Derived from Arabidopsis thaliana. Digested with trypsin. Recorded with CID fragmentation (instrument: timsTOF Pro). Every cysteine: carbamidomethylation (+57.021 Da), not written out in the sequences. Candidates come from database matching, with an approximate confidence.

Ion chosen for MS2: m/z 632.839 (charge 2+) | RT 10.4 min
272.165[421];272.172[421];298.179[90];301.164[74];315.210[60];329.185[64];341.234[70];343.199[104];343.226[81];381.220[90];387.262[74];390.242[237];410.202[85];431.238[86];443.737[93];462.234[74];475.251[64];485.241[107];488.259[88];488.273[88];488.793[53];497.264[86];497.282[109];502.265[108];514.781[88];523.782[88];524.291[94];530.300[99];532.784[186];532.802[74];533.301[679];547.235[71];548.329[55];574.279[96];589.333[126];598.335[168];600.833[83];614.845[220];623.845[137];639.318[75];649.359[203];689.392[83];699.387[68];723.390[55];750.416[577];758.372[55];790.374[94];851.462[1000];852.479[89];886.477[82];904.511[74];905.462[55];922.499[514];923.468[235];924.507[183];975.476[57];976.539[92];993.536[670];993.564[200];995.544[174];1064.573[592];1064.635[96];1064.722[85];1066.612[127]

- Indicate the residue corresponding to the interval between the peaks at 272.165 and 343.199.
  The step is 71.034; alanine (A) has residue mass 71.037 and matches it.

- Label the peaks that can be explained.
  m/z 851.462: y8+
m/z 993.536: y10+
m/z 1064.573: y11+
m/z 750.416: y7+
m/z 922.499: y9+
m/z 272.165: b3+
m/z 390.242: y3+
m/z 649.359: y6+
m/z 532.784: y11++
m/z 598.335: b7-H2O+
m/z 623.845: p-H2O++
m/z 589.333: y12++
m/z 497.282: b6-H2O+
m/z 343.199: b4+
m/z 530.300: y5-H2O+
m/z 488.259: y10-H2O++
m/z 523.782: y11-H2O++
m/z 497.264: y10++
m/z 699.387: b8-H2O+
m/z 905.462: y9-NH3+

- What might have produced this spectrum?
  SLAAATTTSADKK
Probability correct: 0.99

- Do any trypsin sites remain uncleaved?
  1 skipped, after K12.

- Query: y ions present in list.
  y3, y6, y7, y8, y9, y10, y11 and y12.